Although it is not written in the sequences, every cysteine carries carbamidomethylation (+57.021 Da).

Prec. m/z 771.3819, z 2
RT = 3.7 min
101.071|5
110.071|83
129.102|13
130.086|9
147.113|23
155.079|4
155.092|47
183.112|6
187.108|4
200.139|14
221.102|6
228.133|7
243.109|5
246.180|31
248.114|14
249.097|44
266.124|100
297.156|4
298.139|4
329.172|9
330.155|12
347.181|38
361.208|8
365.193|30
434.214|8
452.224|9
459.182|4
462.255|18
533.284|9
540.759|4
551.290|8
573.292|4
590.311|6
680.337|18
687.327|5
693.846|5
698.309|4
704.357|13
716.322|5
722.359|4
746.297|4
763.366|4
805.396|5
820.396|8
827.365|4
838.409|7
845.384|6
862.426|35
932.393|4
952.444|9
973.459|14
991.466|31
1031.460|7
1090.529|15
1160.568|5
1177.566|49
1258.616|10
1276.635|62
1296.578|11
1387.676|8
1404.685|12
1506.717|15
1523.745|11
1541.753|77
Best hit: HQVSVEGTNQTDVK
How sure: 0.99
Could also be: none
Modifications: none
Precursor neutral mass: 1540.749 Da
Residues the ladder does not order: none
Labelled peaks: b2 (266.124), H immonium (110.071), precursor (1541.753), y12 (1276.635), y11 (1177.566), b2-NH3 (249.097), b3-H2O (347.181), y8 (862.426), y2 (246.180), y9 (991.466), b3 (365.193), y1 (147.113), b6 (680.337), y4 (462.255), y10 (1090.529), y9-H2O (973.459), internal QV-CO (200.139), b2-H2O (248.114), y1-H2O (129.102), y6 (704.357), y13 (1404.685), b12 (1296.578), y12-H2O (1258.616), b4 (452.224), b9 (952.444), y1-NH3 (130.086), b5-H2O (533.284), y13-NH3 (1387.676), y3 (361.208), b5 (551.290), b8-H2O (820.396), b4-H2O (434.214), b8 (838.409), internal QV (228.133), y5 (590.311), internal NQ (243.109), y6-NH3 (687.327), y13-H2O²⁺ (693.846), Q immonium (101.071), y7 (805.396), b10²⁺ (540.759), internal NQTD (459.182), y5-NH3 (573.292), internal VS (187.108)

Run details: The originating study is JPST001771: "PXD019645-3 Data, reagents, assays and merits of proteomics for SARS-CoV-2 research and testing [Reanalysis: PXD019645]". Recorded for this sample: material: cells. The peptides result from digestion with trypsin. Spectra from Orbitrap Fusion Lumos.